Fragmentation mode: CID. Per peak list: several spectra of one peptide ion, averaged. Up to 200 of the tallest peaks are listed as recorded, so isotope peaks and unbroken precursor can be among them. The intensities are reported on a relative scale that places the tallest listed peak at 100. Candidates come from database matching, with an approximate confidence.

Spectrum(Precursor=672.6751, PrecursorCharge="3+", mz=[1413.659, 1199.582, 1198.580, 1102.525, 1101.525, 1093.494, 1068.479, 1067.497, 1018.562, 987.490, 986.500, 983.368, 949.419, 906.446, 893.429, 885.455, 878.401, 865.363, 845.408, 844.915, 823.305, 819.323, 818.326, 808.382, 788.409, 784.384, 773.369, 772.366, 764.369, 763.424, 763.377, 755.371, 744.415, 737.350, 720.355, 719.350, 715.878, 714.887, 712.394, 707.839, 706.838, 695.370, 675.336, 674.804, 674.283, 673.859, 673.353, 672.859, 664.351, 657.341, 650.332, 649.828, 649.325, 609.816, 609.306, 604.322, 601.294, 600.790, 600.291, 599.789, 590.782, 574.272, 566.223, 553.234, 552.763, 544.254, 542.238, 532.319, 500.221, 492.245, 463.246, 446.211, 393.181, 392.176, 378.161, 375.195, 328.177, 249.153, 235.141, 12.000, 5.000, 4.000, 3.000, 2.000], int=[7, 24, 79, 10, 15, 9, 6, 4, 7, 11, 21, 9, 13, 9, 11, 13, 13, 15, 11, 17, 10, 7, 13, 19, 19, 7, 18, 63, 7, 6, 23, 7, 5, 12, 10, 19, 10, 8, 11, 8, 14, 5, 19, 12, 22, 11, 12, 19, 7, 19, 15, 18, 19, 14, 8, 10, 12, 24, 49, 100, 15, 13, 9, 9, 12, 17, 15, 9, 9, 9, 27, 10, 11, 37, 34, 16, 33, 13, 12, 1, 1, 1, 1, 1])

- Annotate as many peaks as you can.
  544.25 = y4, 657.34 = y5, 772.37 = y6, 885.46 = y7, 986.50 = y8, 1101.53 = y9, 1198.58 = y10, 599.79 = y10 2+, 649.33 = y11 2+, 706.84 = y12 2+, 763.38 = y13 2+, 844.92 = y14 2+, 328.18 = b3, 604.32 = b5, 719.35 = b6, 590.78 = y10-H2O 2+, 378.16 = internal DVY, 392.18 = internal YID, 542.24 = internal PDTID, 393.18 = internal YID M+1, 600.29 = y10 2+ M+1, 600.79 = y10 2+ M+2, 601.29 = y10 2+ M+3, 649.83 = y11 2+ M+1, 650.33 = y11 2+ M+2, 720.36 = b6 M+1, 773.37 = y6 M+1, 845.41 = y14 2+ M+1, 987.49 = y8 M+1, 1102.53 = y9 M+1, 1199.58 = y10 M+1

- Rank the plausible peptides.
  LDVYIDVPDTIDITHMR
Conf.: 0.99

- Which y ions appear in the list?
  y4, y5, y6, y7, y8, y9, y10, y11, y12, y13 and y14.